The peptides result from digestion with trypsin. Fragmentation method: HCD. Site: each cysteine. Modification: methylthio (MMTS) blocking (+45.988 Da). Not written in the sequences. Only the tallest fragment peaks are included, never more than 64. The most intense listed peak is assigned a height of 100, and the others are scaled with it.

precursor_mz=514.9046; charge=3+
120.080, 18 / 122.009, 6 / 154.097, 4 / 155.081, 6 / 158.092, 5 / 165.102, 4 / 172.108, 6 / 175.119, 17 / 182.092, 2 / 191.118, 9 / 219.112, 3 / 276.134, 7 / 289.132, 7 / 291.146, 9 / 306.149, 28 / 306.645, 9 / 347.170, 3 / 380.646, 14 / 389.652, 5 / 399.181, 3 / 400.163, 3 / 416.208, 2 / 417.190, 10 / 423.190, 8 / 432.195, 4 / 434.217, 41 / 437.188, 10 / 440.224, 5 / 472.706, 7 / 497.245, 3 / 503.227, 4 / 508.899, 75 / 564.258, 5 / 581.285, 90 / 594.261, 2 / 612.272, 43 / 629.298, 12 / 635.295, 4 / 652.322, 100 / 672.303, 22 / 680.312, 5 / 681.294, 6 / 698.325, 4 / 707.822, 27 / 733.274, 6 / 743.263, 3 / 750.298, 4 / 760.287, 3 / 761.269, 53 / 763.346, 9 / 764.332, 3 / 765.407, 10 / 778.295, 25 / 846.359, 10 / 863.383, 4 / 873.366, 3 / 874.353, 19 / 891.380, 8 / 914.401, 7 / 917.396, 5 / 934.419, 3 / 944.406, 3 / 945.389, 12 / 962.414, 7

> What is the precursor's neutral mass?
Taking the proton mass 1.00728 off the m/z and then multiplying by 3 gives 1541.692 Da.

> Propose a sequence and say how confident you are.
{"QATRGDCLAFQMR": "firm"}

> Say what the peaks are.
652.322 = y5+ | 581.285 = y4+ | 508.899 = prec-H2O+++ | 761.269 = b7-NH3+ | 612.272 = b6-NH3+ | 434.217 = y3+ | 306.149 = b6-H2O++ | 707.822 = y12++ | 778.295 = b7+ | 672.303 = y11++ | 874.353 = b8-NH3+ | 120.080 = immonium F | 175.119 = y1+ | 380.646 = b7-H2O++ | 945.389 = b9-NH3+ | 629.298 = b6+ | 765.407 = y6+ | 417.190 = y3-NH3+ | 437.188 = b8-H2O++ | 191.118 = AF-CO internal | 291.146 = y4++ | 891.380 = b8+ | 962.414 = b9+ | 914.401 = y7+ | 289.132 = y2-NH3+ | 276.134 = FQ internal | 472.706 = b9-H2O++ | 172.108 = a2+ | 158.092 = y1-NH3+ | 564.258 = y4-NH3+ | 389.652 = b7++ | 440.224 = b4-NH3+ | 863.383 = a8+ | 635.295 = y5-NH3+ | 750.298 = a7+ | 934.419 = a9+ | 944.406 = b9-H2O+ | 873.366 = b8-H2O+ | 347.170 = AFQ internal | 497.245 = b5-NH3+ | 219.112 = AF internal | 760.287 = b7-H2O+ | 416.208 = y3-H2O+ | 182.092 = b2-H2O+

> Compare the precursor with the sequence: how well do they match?
Referenced to the computed m/z of 514.9040, the error is +1.2 ppm.

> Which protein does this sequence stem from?
ADP-ribosylation factor-like protein 6-interacting protein 4 (ARL6IP4, Q66PJ3), residues 220 to 232.

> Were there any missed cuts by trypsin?
1 in total, after R4.